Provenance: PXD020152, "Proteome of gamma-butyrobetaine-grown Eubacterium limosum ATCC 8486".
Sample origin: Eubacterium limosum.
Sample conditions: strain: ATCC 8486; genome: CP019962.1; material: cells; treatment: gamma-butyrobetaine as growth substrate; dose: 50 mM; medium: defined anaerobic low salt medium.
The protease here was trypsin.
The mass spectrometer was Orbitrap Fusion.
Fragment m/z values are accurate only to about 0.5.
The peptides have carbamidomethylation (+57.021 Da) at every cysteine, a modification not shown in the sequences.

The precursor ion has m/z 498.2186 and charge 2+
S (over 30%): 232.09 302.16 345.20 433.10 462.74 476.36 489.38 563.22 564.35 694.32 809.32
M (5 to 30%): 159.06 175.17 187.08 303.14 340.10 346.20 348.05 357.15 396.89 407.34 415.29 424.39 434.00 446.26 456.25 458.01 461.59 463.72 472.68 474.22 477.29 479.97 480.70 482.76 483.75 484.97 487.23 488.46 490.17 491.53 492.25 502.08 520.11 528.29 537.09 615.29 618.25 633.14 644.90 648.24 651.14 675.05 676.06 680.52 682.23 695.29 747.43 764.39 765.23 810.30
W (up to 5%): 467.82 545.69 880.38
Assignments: 563.22 -> y5, 476.36 -> y4, 489.38 -> prec-H2O++, 433.10 -> b4, 809.32 -> y7, 564.35 -> y5 isotope, 694.32 -> y6, 345.20 -> y3, 232.09 -> y2, 302.16 -> b3, 520.11 -> b5, 764.39 -> b7, 810.30 -> y7 isotope, 187.08 -> b2, 434.00 -> b4 isotope, 159.06 -> a2, 695.29 -> y6 isotope, 651.14 -> b6, 477.29 -> y4 isotope, 765.23 -> b7 isotope, 492.25 -> a5, 633.14 -> b6-H2O, 175.17 -> y1, 502.08 -> b5-H2O, 880.38 -> y8
Match: N[Deamidated]ADMSMLGR
Match probability: 99%
Modified residues: deamidation on N1; Formula: C38H66N12O15S2; Calculated mass: 994.4212 Da; Explained intensity: 64%